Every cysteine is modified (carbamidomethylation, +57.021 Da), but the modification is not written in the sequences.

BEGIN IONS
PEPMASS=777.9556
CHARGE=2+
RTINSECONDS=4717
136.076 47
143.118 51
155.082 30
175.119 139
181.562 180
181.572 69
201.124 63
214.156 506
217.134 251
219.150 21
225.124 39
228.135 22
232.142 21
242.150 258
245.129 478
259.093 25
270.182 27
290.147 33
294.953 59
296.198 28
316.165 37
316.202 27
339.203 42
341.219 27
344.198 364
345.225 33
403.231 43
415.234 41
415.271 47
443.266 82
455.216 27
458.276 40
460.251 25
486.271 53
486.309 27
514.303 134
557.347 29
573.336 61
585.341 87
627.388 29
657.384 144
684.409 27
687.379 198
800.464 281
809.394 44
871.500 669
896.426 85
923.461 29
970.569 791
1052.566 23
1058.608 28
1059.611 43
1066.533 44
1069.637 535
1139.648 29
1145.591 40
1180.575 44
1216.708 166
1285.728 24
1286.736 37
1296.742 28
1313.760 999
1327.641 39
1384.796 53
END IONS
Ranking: {"K(+42.01)APFVVALNK(+42.01)IDR": "good"}
Chemical formula: C72H119N19O19; Calculated mass: 1553.8930 Da; Mass error: +2.4 ppm; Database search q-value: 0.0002; Organism: Saccharomyces cerevisiae; Measured neutral mass: 1553.897 Da
Fragment ions: 143.12 = a1 | 175.12 = y1 | 214.16 = a2 | 217.13 = PF-CO internal | 225.12 = b2-NH3 | 228.14 = LN internal | 242.15 = b2 | 245.13 = PF internal | 270.18 = VVA internal | 290.15 = y2 | 316.17 = APF internal | 339.20 = b3 | 344.20 = PFV internal | 403.23 = y3 | 415.23 = APFV internal | 443.27 = PFVV internal | 458.28 = a4 | 486.27 = b4 | 514.30 = PFVVA internal | 557.35 = a5 | 573.34 = y4 | 585.34 = b5 | 627.39 = PFVVAL internal | 657.38 = y11^2+ | 684.41 = b6 | 687.38 = y5 | 800.46 = y6 | 871.50 = y7 | 970.57 = y8 | 1069.64 = y9 | 1216.71 = y10 | 1296.74 = y11-NH3 | 1313.76 = y11 | 1384.80 = y12

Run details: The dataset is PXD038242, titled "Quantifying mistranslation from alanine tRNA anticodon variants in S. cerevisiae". Derived from Saccharomyces cerevisiae. Recorded for this sample: material: cells; medium: medium lacking leucine and uracil. Protease: trypsin. Instrument: Orbitrap Eclipse, HCD.